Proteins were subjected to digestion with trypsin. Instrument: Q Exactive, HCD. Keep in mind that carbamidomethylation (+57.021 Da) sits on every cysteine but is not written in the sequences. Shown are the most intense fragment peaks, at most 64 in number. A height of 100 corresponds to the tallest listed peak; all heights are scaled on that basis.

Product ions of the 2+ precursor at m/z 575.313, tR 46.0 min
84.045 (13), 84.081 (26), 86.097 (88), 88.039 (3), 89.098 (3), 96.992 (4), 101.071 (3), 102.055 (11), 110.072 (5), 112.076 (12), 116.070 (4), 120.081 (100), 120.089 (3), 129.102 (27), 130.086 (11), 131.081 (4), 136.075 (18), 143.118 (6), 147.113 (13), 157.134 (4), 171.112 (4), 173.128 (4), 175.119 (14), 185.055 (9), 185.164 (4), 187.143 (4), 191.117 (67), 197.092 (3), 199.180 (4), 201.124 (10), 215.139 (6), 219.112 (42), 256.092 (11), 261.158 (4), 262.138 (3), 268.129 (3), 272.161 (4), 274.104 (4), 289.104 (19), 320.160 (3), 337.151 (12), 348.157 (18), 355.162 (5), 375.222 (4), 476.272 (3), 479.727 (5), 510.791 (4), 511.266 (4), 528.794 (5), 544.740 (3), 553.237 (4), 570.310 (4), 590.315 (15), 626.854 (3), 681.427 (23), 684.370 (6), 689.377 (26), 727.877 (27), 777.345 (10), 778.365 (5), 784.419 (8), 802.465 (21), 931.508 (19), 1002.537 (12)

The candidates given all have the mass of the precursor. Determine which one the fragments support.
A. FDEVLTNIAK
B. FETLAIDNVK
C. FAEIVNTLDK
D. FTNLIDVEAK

FAEIVNTLDK, option C.

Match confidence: confident
Peaks accounted for: 84.045 Imm-E-H2O, 84.081 Imm-K-NH3, 86.097 Imm-L/I, 88.039 Imm-D, 102.055 Imm-E, 120.081 Imm-F, 129.102 y1-H2O, 130.086 y1-NH3, 147.113 y1, 187.143 internal TL-CO, 191.117 a2, 215.139 internal TL, 219.112 b2, 262.138 y2, 320.160 a3, 348.157 b3, 375.222 y3, 476.272 y4, 590.315 y5, 689.377 y6, 802.465 y7, 931.508 y8, 1002.537 y9